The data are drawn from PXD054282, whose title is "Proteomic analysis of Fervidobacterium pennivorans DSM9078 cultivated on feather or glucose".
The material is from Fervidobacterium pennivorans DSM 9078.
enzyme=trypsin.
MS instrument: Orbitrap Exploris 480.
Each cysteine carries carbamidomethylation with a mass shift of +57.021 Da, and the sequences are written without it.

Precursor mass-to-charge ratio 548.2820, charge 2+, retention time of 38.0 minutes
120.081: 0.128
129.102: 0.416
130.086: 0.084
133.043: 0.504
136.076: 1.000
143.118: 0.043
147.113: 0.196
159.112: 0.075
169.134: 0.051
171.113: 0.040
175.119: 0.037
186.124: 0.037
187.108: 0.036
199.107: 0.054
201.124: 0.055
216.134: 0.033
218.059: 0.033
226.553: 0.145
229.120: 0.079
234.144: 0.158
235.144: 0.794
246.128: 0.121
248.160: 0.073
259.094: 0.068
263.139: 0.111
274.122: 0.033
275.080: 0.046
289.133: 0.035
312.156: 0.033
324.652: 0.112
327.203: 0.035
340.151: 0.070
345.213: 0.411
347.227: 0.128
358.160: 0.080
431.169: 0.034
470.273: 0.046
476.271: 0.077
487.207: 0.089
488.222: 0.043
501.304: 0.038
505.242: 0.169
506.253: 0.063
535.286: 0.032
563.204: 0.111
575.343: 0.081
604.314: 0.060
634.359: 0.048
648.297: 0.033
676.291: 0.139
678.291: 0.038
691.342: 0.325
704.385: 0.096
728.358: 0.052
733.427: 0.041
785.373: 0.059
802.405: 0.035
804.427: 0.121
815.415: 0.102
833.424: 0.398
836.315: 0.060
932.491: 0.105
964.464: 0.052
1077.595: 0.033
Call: YVEEVELSK
Assignment confidence: 0.99
Precursor mass error: -0.1 ppm
Matched intensity: 52%
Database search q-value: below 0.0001
From protein: Pantothenate synthetase (panC, H9UED8)
Position in protein: 106-114
Neutral mass: 1094.549 Da
Specificity: one end was not made by the enzyme
Order taken from the database: none
Peak labels:
120.081: 0.128 = ?
129.102: 0.416 = y1-H2O
130.086: 0.084 = y1-NH3
133.043: 0.504 = ?
136.076: 1.000 = immonium Y
143.118: 0.043 = ?
147.113: 0.196 = y1
159.112: 0.075 = ?
169.134: 0.051 = ?
171.113: 0.040 = ?
175.119: 0.037 = ?
186.124: 0.037 = ?
187.108: 0.036 = ?
199.107: 0.054 = ?
201.124: 0.055 = internal-LS
216.134: 0.033 = y2-H2O
218.059: 0.033 = ?
226.553: 0.145 = ?
229.120: 0.079 = internal-VE
234.144: 0.158 = y2
235.144: 0.794 = a2
246.128: 0.121 = ?
248.160: 0.073 = ?
259.094: 0.068 = internal-EE
263.139: 0.111 = b2
274.122: 0.033 = ?
275.080: 0.046 = ?
289.133: 0.035 = ?
312.156: 0.033 = ?
324.652: 0.112 = ?
327.203: 0.035 = ?
340.151: 0.070 = internal-VEE-H2O
345.213: 0.411 = ?
347.227: 0.128 = y3
358.160: 0.080 = internal-VEE
431.169: 0.034 = ?
470.273: 0.046 = ?
476.271: 0.077 = y4
487.207: 0.089 = ?
488.222: 0.043 = ?
501.304: 0.038 = ?
505.242: 0.169 = ?
506.253: 0.063 = ?
535.286: 0.032 = ?
563.204: 0.111 = ?
575.343: 0.081 = y5
604.314: 0.060 = ?
634.359: 0.048 = ?
648.297: 0.033 = ?
676.291: 0.139 = ?
678.291: 0.038 = ?
691.342: 0.325 = ?
704.385: 0.096 = y6
728.358: 0.052 = ?
733.427: 0.041 = ?
785.373: 0.059 = ?
802.405: 0.035 = ?
804.427: 0.121 = ?
815.415: 0.102 = y7-H2O
833.424: 0.398 = y7
836.315: 0.060 = ?
932.491: 0.105 = y8
964.464: 0.052 = ?
1077.595: 0.033 = ?